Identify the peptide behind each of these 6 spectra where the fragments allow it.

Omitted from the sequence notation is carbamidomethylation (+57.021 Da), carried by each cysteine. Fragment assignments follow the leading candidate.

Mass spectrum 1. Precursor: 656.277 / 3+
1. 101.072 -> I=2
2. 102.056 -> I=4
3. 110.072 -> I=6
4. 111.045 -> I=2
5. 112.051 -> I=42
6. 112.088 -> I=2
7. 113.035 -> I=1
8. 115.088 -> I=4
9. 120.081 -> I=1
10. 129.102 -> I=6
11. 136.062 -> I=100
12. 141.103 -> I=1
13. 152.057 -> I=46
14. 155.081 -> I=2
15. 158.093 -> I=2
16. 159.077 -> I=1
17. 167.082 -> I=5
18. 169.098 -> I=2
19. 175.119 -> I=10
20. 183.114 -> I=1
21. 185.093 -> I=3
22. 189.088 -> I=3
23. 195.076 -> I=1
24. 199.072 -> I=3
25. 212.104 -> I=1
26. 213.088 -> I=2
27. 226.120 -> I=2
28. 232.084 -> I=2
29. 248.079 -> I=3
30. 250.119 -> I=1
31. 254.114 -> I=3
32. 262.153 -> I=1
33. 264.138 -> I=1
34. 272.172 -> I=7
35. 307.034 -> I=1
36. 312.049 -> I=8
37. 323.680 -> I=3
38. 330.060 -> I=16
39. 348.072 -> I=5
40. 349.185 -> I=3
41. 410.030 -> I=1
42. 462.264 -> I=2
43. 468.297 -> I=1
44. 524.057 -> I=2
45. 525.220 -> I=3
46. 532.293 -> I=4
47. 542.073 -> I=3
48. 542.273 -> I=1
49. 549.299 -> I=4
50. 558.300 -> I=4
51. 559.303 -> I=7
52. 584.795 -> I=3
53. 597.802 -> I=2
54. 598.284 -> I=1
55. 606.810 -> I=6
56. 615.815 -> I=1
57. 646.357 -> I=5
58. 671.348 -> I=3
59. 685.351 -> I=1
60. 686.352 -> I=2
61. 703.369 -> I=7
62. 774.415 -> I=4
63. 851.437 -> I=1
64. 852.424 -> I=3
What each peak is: y1 +R (175.119), y2 +S (262.153), y3 +S (349.185), y4 +L (462.264), y5 +S (549.299), y6 +P (646.357), y6++ (323.680), y7 +G (703.369), y8 +A (774.415), y1-NH3 (158.093), y7-H2O (685.351), y7-NH3 (686.352), a1 (102.056), a2 (159.077), immonium H (110.072), immonium R-NH3 (112.088)
Ranking:
1. EGHNEAGTTS[Phospho]EAGPSLSSR, very low, 35%
2. EGHNEAGTT[Phospho]SEAGPSLSSR, very low, 25%
3. EGHNEAGT[Phospho]TSEAGPSLSSR, very low, 25%
Too few site-determining ions to place the modification firmly.

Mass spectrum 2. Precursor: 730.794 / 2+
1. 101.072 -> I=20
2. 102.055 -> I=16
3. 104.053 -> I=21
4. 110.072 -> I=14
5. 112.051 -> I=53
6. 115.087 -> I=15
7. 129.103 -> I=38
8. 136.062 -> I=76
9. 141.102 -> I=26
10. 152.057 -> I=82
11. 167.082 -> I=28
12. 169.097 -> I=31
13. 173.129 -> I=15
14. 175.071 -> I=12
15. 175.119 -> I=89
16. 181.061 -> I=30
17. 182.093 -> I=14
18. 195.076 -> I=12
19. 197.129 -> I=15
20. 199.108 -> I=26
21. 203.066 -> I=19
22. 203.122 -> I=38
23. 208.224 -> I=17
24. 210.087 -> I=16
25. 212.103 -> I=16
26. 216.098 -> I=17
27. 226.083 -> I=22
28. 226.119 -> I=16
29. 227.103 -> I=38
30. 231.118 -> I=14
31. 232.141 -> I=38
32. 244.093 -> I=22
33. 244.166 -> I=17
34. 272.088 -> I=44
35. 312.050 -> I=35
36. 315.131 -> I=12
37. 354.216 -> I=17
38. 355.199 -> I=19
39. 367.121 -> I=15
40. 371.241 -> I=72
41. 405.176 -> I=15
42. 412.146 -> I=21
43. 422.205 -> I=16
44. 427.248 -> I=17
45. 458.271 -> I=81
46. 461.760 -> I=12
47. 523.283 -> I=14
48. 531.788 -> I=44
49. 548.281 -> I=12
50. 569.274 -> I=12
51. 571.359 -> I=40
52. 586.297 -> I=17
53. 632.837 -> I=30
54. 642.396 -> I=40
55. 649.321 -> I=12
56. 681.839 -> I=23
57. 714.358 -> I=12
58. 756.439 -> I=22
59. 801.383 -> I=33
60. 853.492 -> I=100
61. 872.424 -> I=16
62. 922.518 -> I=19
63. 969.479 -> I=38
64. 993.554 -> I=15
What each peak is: y1 +R (175.119), y3 +PV (371.241), y4 +S (458.271), y5 +L (571.359), y6 +A (642.396), y7 +N (756.439), y8 +P (853.492), y8++ (427.248), b2 +SD (203.066), y3-NH3 (354.216), y9-H3PO4 (922.518), y9-H3PO4++ (461.760), y10-H3PO4 (993.554), b3-H3PO4 (272.088), a2 (175.071)
Ranking:
1. SDS[Phospho]AS[Phospho]PNALSPVR, high, 85%
2. S[Phospho]DSAS[Phospho]PNALSPVR, very low, 15%
Too few site-determining ions to place the modification firmly.
Backbone bonds with an ion: 8 of 12 | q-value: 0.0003

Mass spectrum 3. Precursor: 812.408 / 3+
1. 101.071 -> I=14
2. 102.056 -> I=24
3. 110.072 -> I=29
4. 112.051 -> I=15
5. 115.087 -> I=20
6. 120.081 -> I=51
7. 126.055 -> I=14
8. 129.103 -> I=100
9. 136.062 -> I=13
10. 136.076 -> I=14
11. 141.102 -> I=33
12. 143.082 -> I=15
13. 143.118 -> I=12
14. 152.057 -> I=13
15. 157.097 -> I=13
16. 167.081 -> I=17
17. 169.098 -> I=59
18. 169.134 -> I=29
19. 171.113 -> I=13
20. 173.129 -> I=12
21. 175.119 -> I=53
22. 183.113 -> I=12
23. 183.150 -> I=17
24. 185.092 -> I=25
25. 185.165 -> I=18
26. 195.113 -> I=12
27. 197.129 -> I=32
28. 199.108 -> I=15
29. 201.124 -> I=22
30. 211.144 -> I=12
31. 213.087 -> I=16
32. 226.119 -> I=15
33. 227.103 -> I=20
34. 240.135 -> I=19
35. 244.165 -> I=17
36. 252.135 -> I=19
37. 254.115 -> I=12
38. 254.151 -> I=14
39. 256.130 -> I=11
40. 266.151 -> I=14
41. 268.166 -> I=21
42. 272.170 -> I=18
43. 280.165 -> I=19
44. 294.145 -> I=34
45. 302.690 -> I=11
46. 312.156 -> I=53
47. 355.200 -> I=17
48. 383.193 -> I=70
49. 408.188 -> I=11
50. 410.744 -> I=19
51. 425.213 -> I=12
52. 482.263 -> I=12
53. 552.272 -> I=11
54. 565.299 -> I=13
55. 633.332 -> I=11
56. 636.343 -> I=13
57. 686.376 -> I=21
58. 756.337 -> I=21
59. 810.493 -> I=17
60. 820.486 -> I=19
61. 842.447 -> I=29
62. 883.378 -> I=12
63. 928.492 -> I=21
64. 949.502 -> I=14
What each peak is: y1 +R (175.119), y2 +P (272.170), y7 (820.486), y7++ (410.744), b2 +[Gln->pyro-Glu]-QT (213.087), b3 +V (312.156), b4 +A (383.193), b5 +V (482.263), y12-H3PO4++ (686.376), y15-H3PO4++ (842.447), y17-H3PO4++ (928.492), b3-H2O (294.145), b6-H2O (565.299), b7-H2O (636.343), a2 (185.092), a4 (355.200), int. APS (256.130), immonium Q (101.071), immonium H (110.072)
Ranking:
1. [Gln->pyro-Glu]-QTVAVTAPSQPPHHT[Phospho]PPRPTPR, high, 85%
2. other, very low, 15%
Backbone bonds with an ion: 7 of 21 | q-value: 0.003

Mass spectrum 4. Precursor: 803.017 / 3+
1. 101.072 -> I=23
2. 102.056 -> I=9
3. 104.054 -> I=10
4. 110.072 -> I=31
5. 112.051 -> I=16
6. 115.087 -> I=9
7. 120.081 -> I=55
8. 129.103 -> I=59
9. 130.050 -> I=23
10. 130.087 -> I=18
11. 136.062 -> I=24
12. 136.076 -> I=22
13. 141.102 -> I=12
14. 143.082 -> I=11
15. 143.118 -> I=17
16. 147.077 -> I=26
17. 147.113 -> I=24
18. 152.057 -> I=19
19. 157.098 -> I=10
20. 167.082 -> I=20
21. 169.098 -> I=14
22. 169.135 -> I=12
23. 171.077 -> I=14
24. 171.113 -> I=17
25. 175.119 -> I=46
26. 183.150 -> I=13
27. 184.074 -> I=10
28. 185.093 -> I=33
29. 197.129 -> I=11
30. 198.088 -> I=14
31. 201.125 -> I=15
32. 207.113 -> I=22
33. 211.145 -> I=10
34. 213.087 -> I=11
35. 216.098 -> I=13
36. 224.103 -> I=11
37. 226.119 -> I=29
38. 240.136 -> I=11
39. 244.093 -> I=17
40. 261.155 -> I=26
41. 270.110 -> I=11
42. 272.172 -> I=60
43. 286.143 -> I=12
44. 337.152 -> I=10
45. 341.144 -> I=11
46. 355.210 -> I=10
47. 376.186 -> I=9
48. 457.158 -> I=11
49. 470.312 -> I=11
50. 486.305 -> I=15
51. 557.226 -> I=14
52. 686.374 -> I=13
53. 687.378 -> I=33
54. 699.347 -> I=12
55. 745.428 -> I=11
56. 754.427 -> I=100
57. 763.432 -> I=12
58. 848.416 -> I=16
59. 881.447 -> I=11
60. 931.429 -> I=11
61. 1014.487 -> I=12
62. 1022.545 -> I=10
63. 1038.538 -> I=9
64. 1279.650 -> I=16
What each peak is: y1 +K (147.113), y2 +N (261.155), y3 +D (376.186), y8 (848.416), b2 +AA (143.082), y1-H2O (129.103), y1-NH3 (130.087), b3-H3PO4 (226.119), a2 (115.087), immonium Q (101.072)
Ranking:
1. AAT[Phospho]S[Phospho]TAAVDQLAADLGNTSLDNK, very low, 30%
2. AAT[Phospho]ST[Phospho]AAVDQLAADLGNTSLDNK, very low, 25%
3. AATS[Phospho]T[Phospho]AAVDQLAADLGNTSLDNK, very low, 15%
4. AATSTAAVDQLAADLGNT[Phospho]S[Phospho]LDNK, very low, 15%
5. other, very low, 15%
Too few site-determining ions to place the modification firmly.

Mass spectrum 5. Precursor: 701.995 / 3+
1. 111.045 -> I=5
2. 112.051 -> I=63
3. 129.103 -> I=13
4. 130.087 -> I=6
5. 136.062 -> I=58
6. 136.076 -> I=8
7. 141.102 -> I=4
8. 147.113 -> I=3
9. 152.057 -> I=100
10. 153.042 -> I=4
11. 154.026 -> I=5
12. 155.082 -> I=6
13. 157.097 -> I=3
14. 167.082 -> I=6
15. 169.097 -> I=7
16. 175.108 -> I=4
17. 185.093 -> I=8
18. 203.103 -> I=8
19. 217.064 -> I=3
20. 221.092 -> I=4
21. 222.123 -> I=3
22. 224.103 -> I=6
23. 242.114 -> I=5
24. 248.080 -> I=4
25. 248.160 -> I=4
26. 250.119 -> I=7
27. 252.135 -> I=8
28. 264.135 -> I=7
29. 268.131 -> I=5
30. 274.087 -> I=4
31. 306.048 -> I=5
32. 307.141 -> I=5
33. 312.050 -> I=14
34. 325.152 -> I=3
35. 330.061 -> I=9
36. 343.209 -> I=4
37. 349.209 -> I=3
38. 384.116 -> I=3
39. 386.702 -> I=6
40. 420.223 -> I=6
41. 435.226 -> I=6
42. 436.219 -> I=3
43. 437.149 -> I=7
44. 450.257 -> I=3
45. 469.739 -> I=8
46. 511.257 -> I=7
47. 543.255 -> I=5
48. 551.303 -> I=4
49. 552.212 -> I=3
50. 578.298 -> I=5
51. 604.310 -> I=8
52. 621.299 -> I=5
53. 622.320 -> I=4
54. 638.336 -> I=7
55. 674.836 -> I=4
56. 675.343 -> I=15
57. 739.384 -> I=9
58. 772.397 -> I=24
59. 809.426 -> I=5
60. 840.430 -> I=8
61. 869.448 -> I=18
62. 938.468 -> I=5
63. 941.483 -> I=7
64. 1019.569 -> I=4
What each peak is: y1 +K (147.113), y2 +T (248.160), y3 +T (349.209), y3++ (175.108), y4 +T (450.257), y5 +T (551.303), y6 +S (638.336), y7 +T (739.384), y8 +T (840.430), y9 +T (941.483), b2 +TT (203.103), b3 +T[Phospho] (384.116), b5 +PA (552.212), y1-H2O (129.103), y1-NH3 (130.087), b2-H2O (185.093), b7-H3PO4 (622.320)
Ranking:
1. TTT[Phospho]PAPAPGSTTTTTSTTTTK, moderate, 75%
2. T[Phospho]TTPAPAPGSTTTTTSTTTTK, very low, 5%
3. other, very low, 20%
Too few site-determining ions to place the modification firmly.

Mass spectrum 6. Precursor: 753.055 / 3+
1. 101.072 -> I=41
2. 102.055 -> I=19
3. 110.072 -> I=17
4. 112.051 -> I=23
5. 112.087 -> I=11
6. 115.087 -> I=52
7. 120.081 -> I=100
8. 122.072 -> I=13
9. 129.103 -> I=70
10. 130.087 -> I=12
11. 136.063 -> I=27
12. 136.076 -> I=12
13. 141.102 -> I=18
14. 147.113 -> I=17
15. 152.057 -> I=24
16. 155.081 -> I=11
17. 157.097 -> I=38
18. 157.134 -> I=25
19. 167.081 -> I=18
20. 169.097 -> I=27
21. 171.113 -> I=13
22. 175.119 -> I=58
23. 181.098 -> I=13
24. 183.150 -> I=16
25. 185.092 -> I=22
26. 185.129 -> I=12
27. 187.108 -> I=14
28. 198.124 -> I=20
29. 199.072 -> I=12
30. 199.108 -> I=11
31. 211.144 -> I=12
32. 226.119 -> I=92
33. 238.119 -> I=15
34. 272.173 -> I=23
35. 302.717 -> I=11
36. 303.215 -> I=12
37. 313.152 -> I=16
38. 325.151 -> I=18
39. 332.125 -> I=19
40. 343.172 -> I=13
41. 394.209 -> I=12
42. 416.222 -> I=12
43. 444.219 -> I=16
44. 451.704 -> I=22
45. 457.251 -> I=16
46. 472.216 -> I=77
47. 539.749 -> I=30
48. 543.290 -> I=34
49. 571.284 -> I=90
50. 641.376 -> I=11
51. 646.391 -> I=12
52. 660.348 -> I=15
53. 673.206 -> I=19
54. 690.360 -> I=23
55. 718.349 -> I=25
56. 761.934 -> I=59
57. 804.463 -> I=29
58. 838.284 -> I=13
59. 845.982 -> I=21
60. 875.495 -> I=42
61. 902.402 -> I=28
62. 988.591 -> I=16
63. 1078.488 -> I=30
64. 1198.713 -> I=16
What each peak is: y1 +K (147.113), y2 +R (303.215), y5 +TIE (646.391), y7 +SA (804.463), y8 +A (875.495), y9 +L (988.591), y11 +PL (1198.713), b2 +GV (157.097), y1-NH3 (130.087), y15-H3PO4++ (761.934), y17-H3PO4++ (845.982), b3-H2O (226.119), a2 (129.103), int. SPQ (313.152), int. PQPA (394.209), immonium Q (101.072), immonium E (102.055), immonium R-NH3 (112.087)
Ranking:
1. GVSPQPAPSAS[Phospho]PLLASATIERK, moderate, 70%
2. GVSPQPAPS[Phospho]ASPLLASATIERK, very low, 15%
Too few site-determining ions to place the modification firmly.

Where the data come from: Source species: Neurospora crassa. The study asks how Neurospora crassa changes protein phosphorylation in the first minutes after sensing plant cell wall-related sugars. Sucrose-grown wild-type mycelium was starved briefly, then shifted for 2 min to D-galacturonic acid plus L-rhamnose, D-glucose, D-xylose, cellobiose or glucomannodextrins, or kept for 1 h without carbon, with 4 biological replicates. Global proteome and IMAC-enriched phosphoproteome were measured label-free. The sample was digested using trypsin. Data were collected on Q Exactive.